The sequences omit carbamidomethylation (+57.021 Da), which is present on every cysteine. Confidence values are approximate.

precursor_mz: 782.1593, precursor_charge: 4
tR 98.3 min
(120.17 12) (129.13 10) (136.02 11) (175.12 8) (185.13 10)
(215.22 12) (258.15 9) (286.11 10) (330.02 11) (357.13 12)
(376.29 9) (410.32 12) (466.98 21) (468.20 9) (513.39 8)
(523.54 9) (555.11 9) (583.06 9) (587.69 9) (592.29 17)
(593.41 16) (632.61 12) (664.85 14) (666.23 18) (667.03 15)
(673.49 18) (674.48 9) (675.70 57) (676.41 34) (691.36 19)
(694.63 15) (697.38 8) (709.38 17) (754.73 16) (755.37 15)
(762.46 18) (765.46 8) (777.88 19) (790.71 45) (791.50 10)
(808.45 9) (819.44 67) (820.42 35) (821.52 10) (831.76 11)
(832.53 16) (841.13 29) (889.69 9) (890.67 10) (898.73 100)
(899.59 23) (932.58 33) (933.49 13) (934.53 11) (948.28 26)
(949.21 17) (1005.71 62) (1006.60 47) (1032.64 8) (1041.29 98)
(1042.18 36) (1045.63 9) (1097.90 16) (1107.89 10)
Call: RVGAEPVVVADHDYATDVDAILGAVTDKTK (confidence 0.99)
Chemical formula: C136H221N37O47
Theoretical neutral mass: 3124.6041 Da
Mass error: +1.3 ppm
Cleavages seen: 15 of 29
Measured neutral mass: 3124.608 Da
Residues whose order the peaks leave open: R1-E5, P6-V7, V9-D13, Y14-A15, V18-D19, T26-D27, K28-K30
Fragment annotation:
129.13 → a1 or y1-H2O
136.02 → imm. Y
376.29 → y3
410.32 → y8++
466.98 → y9++
513.39 → b5
523.54 → y10++
592.29 → y5
632.61 → b18+++ or y18+++
673.49 → b13++
691.36 → y6
709.38 → b7
762.46 → y7
777.88 → p-H2O++++
790.71 → b15++
808.45 → b8
819.44 → y8
820.42 → y8 isotope
841.13 → b16++
898.73 → b17++
932.58 → y9
933.49 → y9 isotope
948.28 → b18++ or y18++
1005.71 → b19++
1041.29 → b20++
1045.63 → y10

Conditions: The study covers Rhizobium sp. Leaf68 and Sphingomonas sp. Leaf257. The digestion used trypsin. Fragmentation: HCD; instrument: Orbitrap Fusion. The fragment scans are low resolution (about ±0.5 m/z).